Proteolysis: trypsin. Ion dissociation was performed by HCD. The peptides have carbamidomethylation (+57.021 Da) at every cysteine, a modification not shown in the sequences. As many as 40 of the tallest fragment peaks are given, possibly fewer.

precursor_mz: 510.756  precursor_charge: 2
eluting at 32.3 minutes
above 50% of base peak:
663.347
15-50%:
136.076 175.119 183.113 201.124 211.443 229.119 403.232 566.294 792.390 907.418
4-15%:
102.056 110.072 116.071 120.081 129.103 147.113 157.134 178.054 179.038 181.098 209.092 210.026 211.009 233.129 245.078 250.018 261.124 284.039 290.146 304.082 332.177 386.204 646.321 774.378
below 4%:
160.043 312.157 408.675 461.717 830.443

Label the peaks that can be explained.
175.119: y1 +R
290.146: y2 +D
403.232: y3 +L
566.294: y4 +Y
663.347: y5 +P
332.177: y5++
792.390: y6 +E
907.418: y7 +D
229.119: b2 +LD
386.204: y3-NH3
646.321: y5-NH3
774.378: y6-H2O
201.124: a2
233.129: int PY-CO
245.078: int DE
261.124: int PY
102.056: imm. E
136.076: imm. Y

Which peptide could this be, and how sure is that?
LDEPYLDR
Confidence in the match: secure, 99%

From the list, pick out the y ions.
y1, y2, y3, y4, y5, y6 and y7.